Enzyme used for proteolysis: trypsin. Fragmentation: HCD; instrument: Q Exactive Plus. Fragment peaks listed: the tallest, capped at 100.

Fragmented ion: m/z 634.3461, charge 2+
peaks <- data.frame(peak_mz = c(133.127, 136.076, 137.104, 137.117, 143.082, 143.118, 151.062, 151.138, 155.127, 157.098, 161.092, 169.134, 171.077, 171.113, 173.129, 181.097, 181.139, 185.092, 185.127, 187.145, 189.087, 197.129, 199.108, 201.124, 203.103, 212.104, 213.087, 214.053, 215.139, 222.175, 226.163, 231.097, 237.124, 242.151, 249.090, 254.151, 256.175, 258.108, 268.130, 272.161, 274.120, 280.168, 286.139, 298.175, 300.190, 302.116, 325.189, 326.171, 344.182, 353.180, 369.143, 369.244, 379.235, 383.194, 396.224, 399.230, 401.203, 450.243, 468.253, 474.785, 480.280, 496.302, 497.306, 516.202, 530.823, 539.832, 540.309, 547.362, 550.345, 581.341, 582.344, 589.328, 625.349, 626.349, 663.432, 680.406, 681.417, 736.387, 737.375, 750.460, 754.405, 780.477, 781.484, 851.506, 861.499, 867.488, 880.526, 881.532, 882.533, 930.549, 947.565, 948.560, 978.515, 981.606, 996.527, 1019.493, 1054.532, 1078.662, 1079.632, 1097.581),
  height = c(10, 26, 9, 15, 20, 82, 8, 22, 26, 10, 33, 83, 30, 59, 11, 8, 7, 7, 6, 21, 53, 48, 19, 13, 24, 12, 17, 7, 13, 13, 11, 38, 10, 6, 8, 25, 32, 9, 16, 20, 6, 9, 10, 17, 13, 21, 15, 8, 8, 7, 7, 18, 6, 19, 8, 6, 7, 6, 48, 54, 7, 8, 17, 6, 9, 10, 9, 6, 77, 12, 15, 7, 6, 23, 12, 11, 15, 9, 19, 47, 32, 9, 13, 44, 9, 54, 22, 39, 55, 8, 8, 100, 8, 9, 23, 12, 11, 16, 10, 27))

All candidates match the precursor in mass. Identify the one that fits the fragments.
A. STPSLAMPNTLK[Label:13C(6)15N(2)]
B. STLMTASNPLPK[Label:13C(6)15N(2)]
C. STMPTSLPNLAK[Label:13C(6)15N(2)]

Option C.

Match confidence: 0.99
Fragment matches: 137.117 is y_1-H2O; 155.127 is y_1; 161.092 is a_2; 171.077 is b_2-H2O; 189.087 is b_2; 226.163 is y_2; 268.130 is int(PTS-H2O); 280.168 is int(SLP-H2O); 286.139 is int(PTS); 298.175 is int(SLP); 302.116 is b_3-H2O; 325.189 is int(LPN); 396.224 is int(PNLA); 474.785 is y_9++; 540.309 is y_10++; 550.345 is y_5; 663.432 is y_6; 750.460 is y_7; 851.506 is y_8; 930.549 is y_9-H2O; 948.560 is y_9